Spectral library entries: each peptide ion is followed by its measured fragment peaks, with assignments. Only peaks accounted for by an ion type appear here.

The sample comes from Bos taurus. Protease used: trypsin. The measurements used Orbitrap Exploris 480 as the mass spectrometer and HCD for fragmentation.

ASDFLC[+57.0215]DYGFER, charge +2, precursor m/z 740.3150
120.081	47	immonium F
131.081	6	a2
133.043	5	immonium C(cam)
136.076	100	immonium Y
141.066	10	b2-H2O
159.076	7	b2
175.119	20	y1
221.092	5	int. YG
233.164	9	int. FL-CO
235.108	15	int. DF-CO
256.093	27	b3-H2O
261.160	6	int. FL
263.103	7	int. DF
274.103	29	b3
274.120	5	int. LC[+57.0215]
304.161	5	y2
350.135	8	int. SDF
508.252	14	y4
671.315	40	y5
786.340	26	y6
946.372	92	y7
1059.456	53	y8
1206.524	14	y9
1321.550	9	y10
Certainty: 0.99

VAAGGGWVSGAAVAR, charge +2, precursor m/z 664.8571
143.118	86	a2
158.092	5	y1-NH3
159.091	12	immonium W
171.113	78	b2
175.119	17	y1
242.149	7	b3
243.109	5	int. AGGG
244.108	5	int. GW
246.156	7	y2
257.124	5	int. AAGG
358.150	4	int. GGGW
416.261	6	y4
544.320	25	y6
599.293	9	b7
631.352	100	y7
730.420	91	y8
916.500	27	y9
973.521	27	y10
1087.564	50	y12
1158.598	31	y13
1229.638	8	y14
Certainty: 0.99

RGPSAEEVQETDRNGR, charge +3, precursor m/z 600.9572
112.087	9	immonium R-NH3
157.108	13	y1-H2O
175.119	12	y1
197.103	4	b2-NH3
201.087	4	int. AE
228.134	4	int. VQ
232.140	3	y2
251.645	60	y4++
346.183	7	y3
359.682	18	y6++
364.172	5	b7++
398.215	5	b4
469.250	9	b5
485.258	4	y4-NH3
488.232	3	y8++
529.917	3	y14+++
530.253	4	y14+++ iso1
537.768	23	y9++
570.300	3	a6
581.272	9	b6-NH3
594.953	18	prec-H2O+++
595.282	100	prec-NH3+++
598.294	21	b6
699.341	7	a7
701.332	14	y6-NH3
710.310	5	b7-NH3
727.336	46	b7
745.843	5	y13++
785.370	3	b14++
794.371	13	y14++
798.410	4	a8
805.370	3	b15-NH3++
813.877	8	b15++
814.375	9	y15-NH3++
822.881	48	y15++
826.405	17	b8
830.374	15	y7-NH3
954.464	5	b9
958.432	12	y8-NH3
1055.514	4	a10
1083.505	7	b10
1282.553	3	b12-NH3
1299.580	18	b12
Certainty: 0.99

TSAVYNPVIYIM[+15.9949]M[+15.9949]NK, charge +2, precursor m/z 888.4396
129.102	27	y1-H2O
136.076	95	immonium Y
147.113	14	y1
171.076	41	b2-H2O
242.114	100	b3-H2O
260.124	71	b3
311.172	13	int. NPV
331.198	25	a4
359.193	25	b4
491.230	23	y4-CH4SO
555.226	20	y4
604.312	13	y5-CH4SO
668.313	22	y5
767.376	33	y6-CH4SO
831.375	46	y6
880.462	27	y7-CH4SO
944.458	25	y7
1076.581	79	y9-CH4SO
1140.580	72	y9
1190.622	24	y10-CH4SO
1254.629	16	y10
1353.691	17	y11-CH4SO
1417.696	13	y11
Certainty: 0.99

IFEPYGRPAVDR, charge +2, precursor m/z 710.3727
112.087	8	immonium R-NH3
120.081	24	immonium F
136.075	41	immonium Y
158.092	5	y1-NH3
175.119	93	y1
233.164	43	a2
261.159	36	b2
290.145	5	y2
390.202	5	b3
507.261	34	b9-H2O++
515.774	100	y9++
557.303	30	y5
580.294	11	y10++
653.830	15	y11++
701.367	21	prec-H2O++
701.859	8	prec-NH3++
753.400	15	y7-NH3
863.439	11	b7
916.464	10	y8-NH3
1013.515	56	b9-H2O
1030.543	7	y9
1142.558	17	y10-NH3
1245.625	65	b11
1289.626	7	y11-NH3
Certainty: 0.98

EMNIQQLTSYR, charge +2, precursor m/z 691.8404
136.076	21	immonium Y
158.092	10	y1-NH3
175.119	18	y1
187.144	67	int. LT-CO
200.139	24	int. NI-CO
215.139	19	int. LT
228.134	12	int. NI
233.095	26	a2
242.150	7	int. IQ
243.080	15	b2-H2O
261.090	17	b2
311.171	9	y5-H2O++
338.183	8	y2
357.122	42	b3-H2O
375.133	25	b3
425.214	16	y3
439.230	7	y7-H2O++
470.205	9	b4-H2O
526.262	30	y4
639.346	31	y5
750.380	11	y6-NH3
767.404	60	y6
877.458	9	y7-H2O
878.438	22	y7-NH3
895.463	100	y7
1008.547	27	y8
1122.591	34	y9
Certainty: 0.99